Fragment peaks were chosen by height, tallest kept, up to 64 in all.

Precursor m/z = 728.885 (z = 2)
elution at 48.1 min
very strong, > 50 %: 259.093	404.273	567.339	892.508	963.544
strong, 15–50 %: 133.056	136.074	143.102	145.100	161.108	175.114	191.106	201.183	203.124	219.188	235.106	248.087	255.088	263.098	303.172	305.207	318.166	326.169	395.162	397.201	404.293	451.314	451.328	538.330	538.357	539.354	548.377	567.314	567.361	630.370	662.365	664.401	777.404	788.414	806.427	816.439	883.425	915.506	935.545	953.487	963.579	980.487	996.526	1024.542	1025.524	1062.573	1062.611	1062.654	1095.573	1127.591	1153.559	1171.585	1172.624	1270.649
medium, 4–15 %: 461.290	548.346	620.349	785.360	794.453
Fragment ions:
248.087	y2 +DN
395.162	y3 +F
404.273	b1 +[iTRAQ8plex]-V
567.339	b2 +Y
664.401	b3 +P
892.508	b5 +LD
963.544	b6 +A
1062.611	b7 +V
539.354	a2
935.545	a6
326.169	int. PLD
136.074	imm Y
Top hit: [iTRAQ8plex]-VYPLDAVFDN, confident
Calculated mass: 1455.7553 Da
Intensity explained: 31%
Bonds covered: 7 of 9
Observed mass: 1455.755 Da
Cleavage: one end was not made by the enzyme
Residues the ladder does not order: L4-D5, D9-N10

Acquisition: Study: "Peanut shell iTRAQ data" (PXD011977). In terms of species, the sample is from Arachis hypogaea. The sample: run type: fraction series; material: shell; extract: high-pH reversed-phase peptide fraction; itraq channels: mixed treatment conditions. The digestion used trypsin. The data come from TripleTOF 5600.